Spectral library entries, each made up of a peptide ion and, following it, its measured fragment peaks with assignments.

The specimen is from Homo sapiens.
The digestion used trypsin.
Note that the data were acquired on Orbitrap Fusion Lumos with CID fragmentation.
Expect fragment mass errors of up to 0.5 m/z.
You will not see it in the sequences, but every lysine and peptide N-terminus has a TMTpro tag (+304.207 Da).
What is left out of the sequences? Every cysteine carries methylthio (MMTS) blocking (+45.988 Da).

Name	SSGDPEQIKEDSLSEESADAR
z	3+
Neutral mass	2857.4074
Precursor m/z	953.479
mass, INTENSITY, ion
451.3, 64, a2
650.5, 41, 
651.3, 585, b4
652.3, 156, b4 iso1
653.2, 41, 
727.5, 42, 
776.0, 63, b9^2
804.7, 38, 
822.2, 60, 
840.6, 92, b10^2
853.4, 40, 
864.3, 74, y8
871.1, 52, y13^2
872.9, 47, 
877.3, 68, b6
889.6, 39, 
895.7, 68, 
898.2, 336, b11^2
898.9, 71, 
900.1, 41, 
904.2, 77, 
905.0, 120, 
909.3, 48, 
915.1, 72, 
920.9, 115, 
921.9, 44, 
924.0, 40, 
925.2, 80, 
927.1, 55, 
928.0, 81, 
929.5, 175, 
934.5, 80, 
935.4, 132, 
936.2, 96, 
937.6, 79, 
942.0, 63, 
945.1, 78, 
983.8, 39, 
998.4, 71, 
1064.5, 172, y10
1065.5, 120, y10 iso1
1096.1, 113, 
1104.8, 999, y17^2
1105.6, 389, 
1133.1, 41, 
1144.5, 40, 
1170.9, 106, b16^2
1179.5, 49, y11
1187.6, 44, 
1298.4, 43, 
1307.4, 697, b19^2
1308.2, 170, 
1314.8, 42, 
1316.0, 41, 
1341.4, 50, 
1342.4, 46, 
1343.4, 41, 
1349.8, 209, 
1350.7, 193, 
1351.9, 157, 
1352.8, 284, 
1353.6, 47, 
1962.9, 57, 
1963.9, 59, 
END
ID confidence: 99%

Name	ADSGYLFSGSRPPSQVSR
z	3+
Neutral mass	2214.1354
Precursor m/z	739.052
mass, INTENSITY, ion
333.1, 53, 
451.3, 51, 
491.2, 140, b2
521.6, 36, 
538.4, 38, 
552.8, 49, 
605.9, 125, 
635.3, 63, b4
656.4, 61, 
665.3, 47, 
675.3, 63, 
696.3, 37, 
698.0, 40, 
707.0, 77, 
711.5, 36, 
719.1, 33, 
721.2, 146, 
723.1, 96, 
723.7, 223, b11^2
724.5, 71, 
727.5, 73, 
729.1, 45, 
730.4, 74, 
733.1, 208, p-H2O^3
734.0, 36, 
767.3, 47, 
770.4, 210, y7
771.5, 104, y7 iso1
798.3, 118, b5
806.1, 63, 
807.0, 44, 
819.6, 42, y15^2
821.4, 39, 
854.0, 36, 
863.3, 451, y16^2
864.2, 56, 
883.1, 53, 
883.7, 35, 
900.2, 51, 
911.4, 80, b6
912.5, 42, b6 iso1
928.5, 71, 
943.3, 50, 
944.2, 48, 
977.8, 47, 
992.7, 84, 
993.4, 53, 
994.2, 51, 
1007.5, 109, 
1012.5, 46, 
1019.6, 164, 
1020.6, 45, 
1021.7, 109, 
1022.4, 52, 
1027.8, 235, 
1028.7, 999, 
1029.7, 320, 
1030.8, 834, 
1031.6, 386, 
1032.6, 44, 
1036.0, 33, 
1042.5, 78, 
1043.4, 49, 
1053.5, 57, 
END
ID confidence: 99%

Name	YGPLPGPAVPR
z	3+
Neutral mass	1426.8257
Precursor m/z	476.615
mass, INTENSITY, ion
270.4, 41, 
293.7, 18, 
305.1, 26, 
307.9, 38, 
311.8, 137, b3^2
347.5, 999, y7^2
348.4, 70, 
350.2, 19, 
354.2, 82, y3-NH3
354.9, 35, 
357.4, 54, 
358.2, 19, 
368.4, 185, b4^2
369.3, 18, 
376.3, 18, 
378.3, 19, 
384.8, 35, 
385.8, 37, 
392.3, 331, 
393.7, 54, 
397.7, 52, 
405.2, 17, 
416.8, 37, 
420.1, 32, 
427.2, 22, 
431.0, 16, 
433.3, 25, 
434.2, 25, 
441.3, 39, 
442.3, 19, 
445.2, 69, 
445.9, 69, 
449.2, 37, 
451.3, 49, 
456.3, 19, 
459.2, 71, 
460.2, 21, 
461.7, 61, 
462.4, 56, 
463.2, 32, 
468.0, 229, 
469.9, 27, 
470.9, 114, p-H2O^3
489.5, 35, 
508.3, 57, 
525.3, 32, b2
531.3, 19, 
539.3, 53, y5
540.3, 89, 
541.1, 21, 
564.5, 24, 
578.6, 17, 
596.3, 40, y6
597.3, 25, 
678.3, 26, 
693.4, 163, y7
694.4, 115, 
695.2, 42, 
735.4, 352, b4
736.4, 193, b4 iso1
737.4, 29, 
749.4, 29, 
793.5, 24, 
797.4, 20, 
END
ID confidence: 98%

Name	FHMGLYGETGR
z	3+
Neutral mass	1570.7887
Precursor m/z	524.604
mass, INTENSITY, ion
274.6, 49, 
279.2, 62, 
281.2, 109, 
288.2, 68, 
295.1, 333, b2^2
295.7, 79, 
324.6, 52, 
333.3, 88, y3
346.7, 50, 
360.8, 126, b3^2
379.3, 100, 
388.4, 76, 
389.3, 771, b4^2
431.8, 579, 
445.8, 999, b5^2
451.2, 132, 
452.3, 214, b1
453.3, 57, b1 iso1
462.1, 66, y4
466.2, 51, 
474.1, 55, 
475.6, 112, 
488.7, 101, 
491.5, 233, 
492.3, 167, y9^2
496.1, 108, 
501.4, 66, 
502.4, 59, 
503.5, 112, 
504.7, 73, 
506.5, 97, 
507.1, 58, 
507.8, 63, 
508.7, 61, 
510.4, 73, 
511.9, 52, 
513.1, 411, 
515.6, 336, 
518.4, 150, b6-H2O^2
519.2, 496, y5
520.3, 57, y5 iso1
555.9, 56, b7^2
561.1, 188, 
589.4, 342, b2
590.3, 73, b2 iso1
610.2, 58, 
620.4, 119, b8^2
648.6, 61, 
682.3, 453, y6
683.2, 158, y6 iso1
706.1, 174, 
706.8, 85, 
708.2, 125, 
709.0, 150, 
713.1, 387, 
720.4, 60, b3
760.5, 97, 
775.3, 58, 
795.4, 98, y7
852.4, 351, y8
853.3, 109, y8 iso1
890.5, 50, b5
892.7, 49, 
983.4, 51, y9
END
ID confidence: 99%